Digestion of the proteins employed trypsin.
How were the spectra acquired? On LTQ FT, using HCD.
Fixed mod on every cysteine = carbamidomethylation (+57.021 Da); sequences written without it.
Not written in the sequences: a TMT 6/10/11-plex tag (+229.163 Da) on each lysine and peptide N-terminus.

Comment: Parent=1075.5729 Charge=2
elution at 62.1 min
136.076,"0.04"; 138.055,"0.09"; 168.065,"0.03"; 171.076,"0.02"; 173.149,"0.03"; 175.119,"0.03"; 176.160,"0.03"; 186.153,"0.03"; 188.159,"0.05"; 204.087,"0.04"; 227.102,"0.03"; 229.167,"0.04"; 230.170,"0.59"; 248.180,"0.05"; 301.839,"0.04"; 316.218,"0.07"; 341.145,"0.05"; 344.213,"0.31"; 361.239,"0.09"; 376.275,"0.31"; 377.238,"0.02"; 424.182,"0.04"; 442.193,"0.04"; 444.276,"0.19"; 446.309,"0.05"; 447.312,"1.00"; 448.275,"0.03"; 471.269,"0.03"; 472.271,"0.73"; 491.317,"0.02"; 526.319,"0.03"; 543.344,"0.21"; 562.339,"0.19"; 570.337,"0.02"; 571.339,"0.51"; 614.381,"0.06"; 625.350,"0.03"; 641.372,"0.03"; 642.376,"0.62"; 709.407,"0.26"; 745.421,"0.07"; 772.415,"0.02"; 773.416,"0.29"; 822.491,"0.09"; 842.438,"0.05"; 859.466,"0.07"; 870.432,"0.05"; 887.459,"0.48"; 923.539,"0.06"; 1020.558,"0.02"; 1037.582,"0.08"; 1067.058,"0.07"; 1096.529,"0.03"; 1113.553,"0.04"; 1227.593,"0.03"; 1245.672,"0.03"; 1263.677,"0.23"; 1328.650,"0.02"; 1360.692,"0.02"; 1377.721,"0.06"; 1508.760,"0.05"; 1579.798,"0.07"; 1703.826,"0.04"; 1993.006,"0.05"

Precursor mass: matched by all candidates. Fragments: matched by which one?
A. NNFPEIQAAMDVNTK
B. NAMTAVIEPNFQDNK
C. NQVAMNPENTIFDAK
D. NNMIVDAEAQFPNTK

C fits best. b and y ions that find a matching peak: 3 for A, 2 for B, 21 for C and 2 for D.

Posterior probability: 99%
Peak labels: 447.312 y2 | 472.271 b2 | 642.376 b4 | 230.170 whole tag | 571.339 b3 | 887.459 b6 | 344.213 b1 | 376.275 y1 | 773.416 b5 | 709.407 y4 | 1263.677 y9 | 543.344 a3 | 444.276 a2 | 562.339 y3 | 822.491 y5 | 1037.582 y7 | 316.218 a1 | 1579.798 y12 | 1067.058 prec-NH3^2+ | 859.466 a6 | 745.421 a5 | 923.539 y6 | 614.381 a4 | 1377.721 y10 | 341.145 internal NPE | 870.432 b6-NH3 | 1508.760 y11 | 1113.553 b8 | 1703.826 b13 | 442.193 internal PENT | 625.350 b4-NH3 | 227.102 internal PE | 1227.593 b9 | 1245.672 y9-H2O | 1096.529 b8-NH3 | 1020.558 y7-NH3 | 1328.650 b10 | 1360.692 y10-NH3